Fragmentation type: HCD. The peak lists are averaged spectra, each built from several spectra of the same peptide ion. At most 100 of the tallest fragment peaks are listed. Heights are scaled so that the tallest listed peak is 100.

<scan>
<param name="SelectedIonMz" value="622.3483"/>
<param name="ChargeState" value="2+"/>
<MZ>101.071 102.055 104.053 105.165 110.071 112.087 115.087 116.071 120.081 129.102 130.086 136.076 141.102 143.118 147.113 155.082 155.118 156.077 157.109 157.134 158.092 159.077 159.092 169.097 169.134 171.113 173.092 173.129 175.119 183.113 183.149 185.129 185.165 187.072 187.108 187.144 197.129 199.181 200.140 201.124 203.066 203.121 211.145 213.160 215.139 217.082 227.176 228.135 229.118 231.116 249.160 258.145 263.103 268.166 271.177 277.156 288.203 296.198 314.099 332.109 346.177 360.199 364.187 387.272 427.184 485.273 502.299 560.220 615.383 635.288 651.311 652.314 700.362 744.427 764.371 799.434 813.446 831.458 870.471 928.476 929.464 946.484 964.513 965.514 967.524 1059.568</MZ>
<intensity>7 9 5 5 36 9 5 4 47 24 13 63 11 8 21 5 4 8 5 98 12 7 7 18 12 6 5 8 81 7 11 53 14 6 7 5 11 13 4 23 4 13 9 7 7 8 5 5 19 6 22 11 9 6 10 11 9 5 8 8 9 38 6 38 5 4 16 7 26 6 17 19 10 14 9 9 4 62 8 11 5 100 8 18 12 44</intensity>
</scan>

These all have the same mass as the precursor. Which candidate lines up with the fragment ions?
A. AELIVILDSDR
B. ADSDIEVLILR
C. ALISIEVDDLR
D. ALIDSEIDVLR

Choice D, ALIDSEIDVLR. Totals of matched b and y ions: 1 for A, 3 for B, 5 for C and 10 for D.

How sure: 99%
Fragment matches:
175.119  y1
288.203  y2
387.272  y3
502.299  y4
615.383  y5
744.427  y6
831.458  y7
946.484  y8
1059.568  y9
185.129  b2
157.109  y1-H2O
158.092  y1-NH3
271.177  y2-NH3
485.273  y4-NH3
813.446  y7-H2O
928.476  y8-H2O
929.464  y8-NH3
157.134  a2
185.165  int. VL-CO
199.181  int. LI-CO
201.124  int. ID-CO
203.066  int. DS
213.160  int. VL
217.082  int. SE
227.176  int. LI
229.118  int. ID
314.099  int. DSE-H2O
332.109  int. DSE
102.055  Imm-E
112.087  Imm-R-NH3